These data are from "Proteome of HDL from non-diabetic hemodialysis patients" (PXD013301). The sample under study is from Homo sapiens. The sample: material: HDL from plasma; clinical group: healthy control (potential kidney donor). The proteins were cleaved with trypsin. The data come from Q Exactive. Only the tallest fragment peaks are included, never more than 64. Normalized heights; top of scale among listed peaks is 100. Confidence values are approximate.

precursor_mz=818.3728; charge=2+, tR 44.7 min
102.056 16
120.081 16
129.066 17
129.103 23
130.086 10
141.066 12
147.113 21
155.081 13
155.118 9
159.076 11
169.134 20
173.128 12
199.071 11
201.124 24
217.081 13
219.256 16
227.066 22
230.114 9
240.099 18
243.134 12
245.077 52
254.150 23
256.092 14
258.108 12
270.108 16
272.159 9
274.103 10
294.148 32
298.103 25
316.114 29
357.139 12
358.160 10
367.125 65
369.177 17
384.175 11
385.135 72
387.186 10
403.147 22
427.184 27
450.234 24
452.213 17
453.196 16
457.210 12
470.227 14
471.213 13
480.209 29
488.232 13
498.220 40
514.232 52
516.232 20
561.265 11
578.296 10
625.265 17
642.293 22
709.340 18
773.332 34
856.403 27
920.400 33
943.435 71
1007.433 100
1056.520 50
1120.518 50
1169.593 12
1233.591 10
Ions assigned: {"147.113": "y1", "294.148": "y2", "457.210": "y3", "514.232": "y4", "642.293": "y5", "773.332": "y6", "920.400": "y7", "1007.433": "y8", "1120.518": "y9", "1233.591": "y10", "245.077": "b2", "316.114": "b3", "403.147": "b4", "516.232": "b5", "129.103": "y1-H2O", "130.086": "y1-NH3", "450.234": "y4-CH4SO", "578.296": "y5-CH4SO", "625.265": "y5-NH3", "856.403": "y7-CH4SO", "943.435": "y8-CH4SO", "1056.520": "y9-CH4SO", "227.066": "b2-H2O", "298.103": "b3-H2O", "385.135": "b4-H2O", "498.220": "b5-H2O", "102.056": "a1", "217.081": "a2", "488.232": "a5", "141.066": "internal AS-H2O", "159.076": "internal AS", "173.128": "internal SL-CO", "201.124": "internal SL", "254.150": "internal ASL-H2O", "256.092": "internal DAS-H2O", "272.159": "internal ASL", "274.103": "internal DAS", "387.186": "internal DASL", "120.081": "imm. F"}
Best hit: EDASLLSFMQGYM(ox)K, probability 0.99
PTMs: oxidation on M13
Formula: C71H110N16O24S2
Backbone bonds with an ion: 12 of 13
Protein: Apolipoprotein C-III (APOC3, P02656)
Position in protein: 24-37
Organism: Homo sapiens
Neutral mass: 1634.731 Da
Specificity: one end was not made by the enzyme